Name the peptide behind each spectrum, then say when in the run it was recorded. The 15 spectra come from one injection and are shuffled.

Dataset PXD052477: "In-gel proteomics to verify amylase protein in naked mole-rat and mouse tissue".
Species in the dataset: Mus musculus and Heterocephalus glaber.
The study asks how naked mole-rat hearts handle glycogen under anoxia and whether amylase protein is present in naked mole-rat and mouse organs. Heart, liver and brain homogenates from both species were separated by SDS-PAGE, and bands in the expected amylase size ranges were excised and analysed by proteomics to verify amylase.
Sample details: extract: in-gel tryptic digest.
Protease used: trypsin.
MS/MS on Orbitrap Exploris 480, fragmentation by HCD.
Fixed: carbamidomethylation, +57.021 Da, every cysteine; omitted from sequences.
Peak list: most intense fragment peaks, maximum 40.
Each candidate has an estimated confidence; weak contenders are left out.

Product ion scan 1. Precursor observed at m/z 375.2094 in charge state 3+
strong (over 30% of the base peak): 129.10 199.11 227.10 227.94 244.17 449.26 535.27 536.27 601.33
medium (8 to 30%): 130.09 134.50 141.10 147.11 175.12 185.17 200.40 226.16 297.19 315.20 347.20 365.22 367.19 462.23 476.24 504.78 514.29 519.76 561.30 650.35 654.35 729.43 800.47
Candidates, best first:
1) PEPAKSAQAPK, very high, 99%
Peak assignments: y1-18 = 129.10, y1-17 = 130.09, y1 = 147.11, a2 = 199.11, y2-18 = 226.16, b2 = 227.10, y2 = 244.17, y3-18 = 297.19, y3 = 315.20, y7(2+) = 365.22, y9(2+) = 449.26, y10-18(2+) = 504.78, y5 = 514.29, y6 = 601.33, y7 = 729.43, y8 = 800.47
RT: 8.9 min

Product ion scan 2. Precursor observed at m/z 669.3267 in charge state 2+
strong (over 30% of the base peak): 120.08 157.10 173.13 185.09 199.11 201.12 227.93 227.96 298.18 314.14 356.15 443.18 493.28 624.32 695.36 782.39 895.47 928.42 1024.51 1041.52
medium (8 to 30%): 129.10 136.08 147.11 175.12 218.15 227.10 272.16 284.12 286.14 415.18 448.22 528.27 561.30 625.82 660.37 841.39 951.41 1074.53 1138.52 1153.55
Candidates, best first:
1) SPEELSAMFQAK, very high, 99%
Peak assignments: imm. F = 120.08, y1-18 = 129.10, y1 = 147.11, a2 = 157.10, b2 = 185.09, int. PE-28 = 199.11, y2-17 = 201.12, y2 = 218.15, int. PE = 227.10, int. LSA = 272.16, a3 = 286.14, b3 = 314.14, int. PEE = 356.15, a4 = 415.18, b4 = 443.18, y4 = 493.28, y5 = 624.32, y11(2+) = 625.82, y6 = 695.36, y7 = 782.39, y8 = 895.47, y9 = 1024.51, y10 = 1153.55
RT: 41.9 min

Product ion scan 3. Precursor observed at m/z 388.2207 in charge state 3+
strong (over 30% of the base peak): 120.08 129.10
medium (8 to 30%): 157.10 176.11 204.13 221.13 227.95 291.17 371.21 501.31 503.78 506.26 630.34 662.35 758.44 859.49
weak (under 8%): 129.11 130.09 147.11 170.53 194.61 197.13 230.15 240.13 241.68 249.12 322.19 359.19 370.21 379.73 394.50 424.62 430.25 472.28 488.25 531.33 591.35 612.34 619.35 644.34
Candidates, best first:
1) GVFTKELPSGK, very high, 99%
Peak assignments: imm. F = 120.08, a2 = 129.10, y1-17 = 130.09, y1 = 147.11, b2 = 157.10, y4(2+) = 194.61, y2 = 204.13, int. FT-28 = 221.13, int. TK = 230.15, int. FT = 249.12, y3 = 291.17, int. TKE = 359.19, y4-18 = 370.21, y7-17(2+) = 371.21, y7(2+) = 379.73, y8(2+) = 430.25, int. TKEL = 472.28, y5 = 501.31, y9(2+) = 503.78, int. FTKE = 506.26, y6-18 = 612.34, y6 = 630.34, b6-18 = 644.34, b6 = 662.35, y7 = 758.44, y8 = 859.49
RT: 28.2 min

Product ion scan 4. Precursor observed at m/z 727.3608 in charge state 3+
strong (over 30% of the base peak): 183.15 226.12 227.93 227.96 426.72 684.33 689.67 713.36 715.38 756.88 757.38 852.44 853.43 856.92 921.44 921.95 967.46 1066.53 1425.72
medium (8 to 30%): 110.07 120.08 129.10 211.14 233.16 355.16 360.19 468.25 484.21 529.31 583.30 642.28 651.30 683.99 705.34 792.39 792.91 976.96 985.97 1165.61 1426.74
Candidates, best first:
1) LPQEEASPYVVDHGESGPLR, very high, 99%
Peak assignments: imm. H = 110.07, a2 = 183.15, b2 = 211.14, int. PQ = 226.12, int. PQE = 355.16, int. PYV = 360.19, y8(2+) = 426.72, b4 = 468.25, y5 = 529.31, y11(2+) = 583.30, int. PQEEAS = 642.28, b6-17 = 651.30, y19(3+) = 689.67, y13(2+) = 713.36, y7 = 715.38, y14(2+) = 756.88, y14(2+)+i = 757.38, y15(2+) = 792.39, y8 = 852.44, y16(2+) = 856.92, y17(2+) = 921.44, y9 = 967.46, y18-17(2+) = 976.96, y10 = 1066.53, y11 = 1165.61, y13 = 1425.72
RT: 36.0 min

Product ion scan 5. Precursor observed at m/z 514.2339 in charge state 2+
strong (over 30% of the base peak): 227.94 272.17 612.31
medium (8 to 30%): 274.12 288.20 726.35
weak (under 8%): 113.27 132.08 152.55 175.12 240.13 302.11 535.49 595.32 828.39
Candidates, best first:
1) DWNPNEPR, very high, 99%
Peak assignments: y1 = 175.12, y2 = 272.17, a2 = 274.12, b2 = 302.11, y5 = 612.31, y6 = 726.35
RT: 21.6 min

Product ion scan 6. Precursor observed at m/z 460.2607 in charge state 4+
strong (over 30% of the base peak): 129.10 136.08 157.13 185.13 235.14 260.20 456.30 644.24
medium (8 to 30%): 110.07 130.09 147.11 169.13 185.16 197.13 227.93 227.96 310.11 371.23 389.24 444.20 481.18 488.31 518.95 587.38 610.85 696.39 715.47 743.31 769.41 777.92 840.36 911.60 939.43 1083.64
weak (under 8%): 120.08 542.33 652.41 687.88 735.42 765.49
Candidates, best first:
1) ALVYGNHGDPVKVVELK, very high, 99%
Peak assignments: imm. H = 110.07, y1-18 = 129.10, y1-17 = 130.09, imm. Y = 136.08, y1 = 147.11, a2 = 157.13, int. PV-28 = 169.13, b2 = 185.13, int. PV = 197.13, y2 = 260.20, int. HGD = 310.11, y3-18 = 371.23, y3 = 389.24, y8(2+) = 456.30, y4 = 488.31, y14(3+) = 518.95, y10(2+) = 542.33, y5 = 587.38, y11(2+) = 610.85, int. PVKVVE = 652.41, y13-17(2+) = 687.88, y13(2+) = 696.39, y6 = 715.47, y14-17(2+) = 769.41, y14(2+) = 777.92, y8 = 911.60, y10 = 1083.64
RT: 37.3 min

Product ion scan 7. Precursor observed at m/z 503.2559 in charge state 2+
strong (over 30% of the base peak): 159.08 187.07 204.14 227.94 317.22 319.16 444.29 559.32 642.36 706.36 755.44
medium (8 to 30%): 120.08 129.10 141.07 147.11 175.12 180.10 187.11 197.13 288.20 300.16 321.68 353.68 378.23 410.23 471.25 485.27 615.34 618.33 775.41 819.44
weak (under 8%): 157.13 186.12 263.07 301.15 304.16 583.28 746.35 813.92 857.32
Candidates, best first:
1) GEIM[+15.9949]DGVIR, very high, 99%
Peak assignments: a2 = 159.08, y1 = 175.12, b2 = 187.07, int. M[+15.9949]D = 263.07, y2 = 288.20, b3 = 300.16, y6-64(2+) = 321.68, y6(2+) = 353.68, y7-64(2+) = 378.23, y7(2+) = 410.23, y4 = 444.29, precursor-64(2+) = 471.25, y5 = 559.32, y6-64 = 642.36, y6 = 706.36, y7-64 = 755.44, y7 = 819.44
RT: 26.2 min

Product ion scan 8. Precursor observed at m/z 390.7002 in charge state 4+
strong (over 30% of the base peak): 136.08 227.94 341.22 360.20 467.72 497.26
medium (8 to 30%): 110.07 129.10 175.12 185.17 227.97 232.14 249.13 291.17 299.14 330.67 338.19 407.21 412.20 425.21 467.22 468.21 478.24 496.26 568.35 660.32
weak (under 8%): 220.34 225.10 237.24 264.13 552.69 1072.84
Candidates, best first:
1) SLHSALQYYHQGR, very high, 99%
Peak assignments: imm. H = 110.07, imm. Y = 136.08, y1 = 175.12, int. HS = 225.10, y2 = 232.14, y4(2+) = 249.13, y5(2+) = 330.67, b3 = 338.19, y3 = 360.20, b4-18 = 407.21, y6(2+) = 412.20, b4 = 425.21, y7-17(2+) = 467.72, b5-18 = 478.24, b5 = 496.26, y4 = 497.26, y5 = 660.32
RT: 25.5 min

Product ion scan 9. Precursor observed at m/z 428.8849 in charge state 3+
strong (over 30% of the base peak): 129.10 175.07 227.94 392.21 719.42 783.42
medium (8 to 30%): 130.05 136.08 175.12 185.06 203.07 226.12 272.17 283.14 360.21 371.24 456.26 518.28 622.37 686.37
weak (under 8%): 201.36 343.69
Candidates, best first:
1) DSGNKPPAM[+15.9949]VPR, very high, 99%
Peak assignments: a2 = 175.07, y1 = 175.12, b2-18 = 185.06, b2 = 203.07, y2 = 272.17, y6(2+) = 343.69, y7-64(2+) = 360.21, y3 = 371.24, y7(2+) = 392.21, y8(2+) = 456.26, y4 = 518.28, y6-64 = 622.37, y6 = 686.37, y7-64 = 719.42, y7 = 783.42
RT: 18.6 min

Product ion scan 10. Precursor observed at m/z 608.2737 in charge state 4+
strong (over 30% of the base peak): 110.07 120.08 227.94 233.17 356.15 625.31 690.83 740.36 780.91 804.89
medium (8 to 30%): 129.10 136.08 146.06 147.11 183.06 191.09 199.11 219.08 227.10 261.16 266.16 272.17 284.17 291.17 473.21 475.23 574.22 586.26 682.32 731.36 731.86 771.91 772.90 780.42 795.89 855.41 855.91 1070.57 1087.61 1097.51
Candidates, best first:
1) MSPEEFTEVMNQREQFYHK, high, 90%
Peak assignments: imm. H = 110.07, imm. F = 120.08, y1-18 = 129.10, imm. Y = 136.08, y1 = 147.11, a2 = 191.09, int. PE-28 = 199.11, b2 = 219.08, int. PE = 227.10, y2-18 = 266.16, y2 = 284.17, int. PEE = 356.15, b5 = 574.22, y9(2+) = 625.31, y10-17(2+) = 682.32, y10(2+) = 690.83, y11-18(2+) = 731.36, y11-17(2+) = 731.86, y11(2+) = 740.36, y12-18(2+) = 795.89, y12(2+) = 804.89, y13(2+) = 855.41, y13(2+)+i = 855.91, y17-18(2+) = 1097.51
RT: 42.0 min

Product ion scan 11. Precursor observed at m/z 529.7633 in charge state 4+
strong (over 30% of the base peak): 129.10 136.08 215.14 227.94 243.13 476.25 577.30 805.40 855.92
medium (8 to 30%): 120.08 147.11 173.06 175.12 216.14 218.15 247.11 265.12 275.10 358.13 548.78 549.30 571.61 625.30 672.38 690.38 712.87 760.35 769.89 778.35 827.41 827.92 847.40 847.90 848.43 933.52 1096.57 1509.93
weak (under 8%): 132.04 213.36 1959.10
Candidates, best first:
1) LEYGDNAEKYKDLTSGNAK, very high, 99%
Peak assignments: y1-18 = 129.10, imm. Y = 136.08, y1 = 147.11, int. GD = 173.06, a2 = 215.14, y2 = 218.15, b2 = 243.13, y5 = 476.25, y10(2+) = 548.78, y6 = 577.30, y17(3+) = 625.30, y7-18 = 672.38, y7 = 690.38, y13(2+) = 712.87, y14(2+) = 769.89, y8 = 805.40, y15(2+) = 827.41, y16-17(2+) = 847.40, y16-17(2+)+i = 847.90, y16(2+) = 855.92, y9 = 933.52, y10 = 1096.57
RT: 27.8 min

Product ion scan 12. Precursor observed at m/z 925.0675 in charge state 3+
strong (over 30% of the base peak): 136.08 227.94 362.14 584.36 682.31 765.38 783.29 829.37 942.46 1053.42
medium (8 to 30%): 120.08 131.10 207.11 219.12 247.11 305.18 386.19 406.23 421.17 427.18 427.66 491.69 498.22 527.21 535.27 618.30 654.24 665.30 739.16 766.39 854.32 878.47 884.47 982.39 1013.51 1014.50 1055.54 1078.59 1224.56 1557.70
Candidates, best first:
1) M[+15.9949]VDYEEAQAYADDNSLLFM[+15.9949]ETSAK, very high, 99%
Peak assignments: imm. F = 120.08, imm. Y = 136.08, a2 = 219.12, b2 = 247.11, y3 = 305.18, b3 = 362.14, y4 = 406.23, int. AYAD = 421.17, y5 = 535.27, b5 = 654.24, y6 = 682.31, y7-64 = 765.38, b6 = 783.29, y7 = 829.37, b7 = 854.32, y8 = 942.46, b8 = 982.39, b9 = 1053.42, y9 = 1055.54, y14 = 1557.70
RT: 44.4 min

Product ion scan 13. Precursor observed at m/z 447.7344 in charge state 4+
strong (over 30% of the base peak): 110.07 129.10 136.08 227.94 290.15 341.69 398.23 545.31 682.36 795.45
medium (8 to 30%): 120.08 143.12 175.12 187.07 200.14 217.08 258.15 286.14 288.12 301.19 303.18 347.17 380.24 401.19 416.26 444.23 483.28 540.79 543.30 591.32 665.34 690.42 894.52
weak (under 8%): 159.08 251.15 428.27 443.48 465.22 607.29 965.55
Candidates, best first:
1) AKM[+15.9949]PYTDAVIHEIQR, high, 95%
Peak assignments: imm. H = 110.07, imm. Y = 136.08, int. DA-28 = 159.08, y1 = 175.12, int. DA = 187.07, b2 = 200.14, int. TD = 217.08, int. IH = 251.15, int. DAV = 286.14, int. TDA = 288.12, y2 = 303.18, y5(2+) = 341.69, b3 = 347.17, y6(2+) = 398.23, y3 = 416.26, precursor-17(4+) = 443.48, b4 = 444.23, y8(2+) = 483.28, y9(2+) = 540.79, b5-64 = 543.30, y4 = 545.31, y10(2+) = 591.32, b5 = 607.29, y5-17 = 665.34, y5 = 682.36, y6 = 795.45, y7 = 894.52, y8 = 965.55
RT: 33.8 min

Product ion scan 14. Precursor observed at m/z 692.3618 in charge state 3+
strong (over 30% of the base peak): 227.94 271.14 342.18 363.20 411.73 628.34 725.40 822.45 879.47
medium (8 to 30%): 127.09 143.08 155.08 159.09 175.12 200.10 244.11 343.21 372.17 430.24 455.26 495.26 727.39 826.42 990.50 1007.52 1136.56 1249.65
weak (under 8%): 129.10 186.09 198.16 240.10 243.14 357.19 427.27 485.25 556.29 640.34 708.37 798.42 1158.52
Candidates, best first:
1) AAQAIQGWLEQGPPPTSPAR, very high, 99%
Peak assignments: int. GP-28 = 127.09, b2 = 143.08, int. GP = 155.08, imm. W = 159.09, y1 = 175.12, int. QG = 186.09, int. AQ = 200.10, int. GW = 244.11, b3 = 271.14, b4 = 342.18, y3 = 343.21, int. GWL = 357.19, y7(2+) = 363.20, int. QGW = 372.17, y8(2+) = 411.73, a5 = 427.27, y4 = 430.24, b5 = 455.26, int. IQGW = 485.25, y10-18(2+) = 495.26, y6 = 628.34, b7 = 640.34, y7-17 = 708.37, y7 = 725.40, y8 = 822.45, b8 = 826.42, y9 = 879.47, y10-17 = 990.50, y10 = 1007.52, y11 = 1136.56, y12 = 1249.65
RT: 42.7 min

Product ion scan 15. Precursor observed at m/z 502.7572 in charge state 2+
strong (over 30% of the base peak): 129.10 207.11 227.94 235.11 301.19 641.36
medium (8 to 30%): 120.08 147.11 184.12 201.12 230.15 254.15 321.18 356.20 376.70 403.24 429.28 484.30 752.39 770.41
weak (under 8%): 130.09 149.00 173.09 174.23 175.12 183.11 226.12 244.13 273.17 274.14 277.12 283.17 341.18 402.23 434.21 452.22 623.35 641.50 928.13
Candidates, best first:
1) SFEPDKPGK, very high, 99%
Peak assignments: imm. F = 120.08, y1-18 = 129.10, y1-17 = 130.09, y1 = 147.11, a2 = 207.11, b2 = 235.11, int. DK = 244.13, int. FE = 277.12, y3-18 = 283.17, y3 = 301.19, y6(2+) = 321.18, int. PDK = 341.18, y7-18(2+) = 376.70, y4 = 429.28, y6-18 = 623.35, y6 = 641.36, y7-18 = 752.39, y7 = 770.41
RT: 15.1 min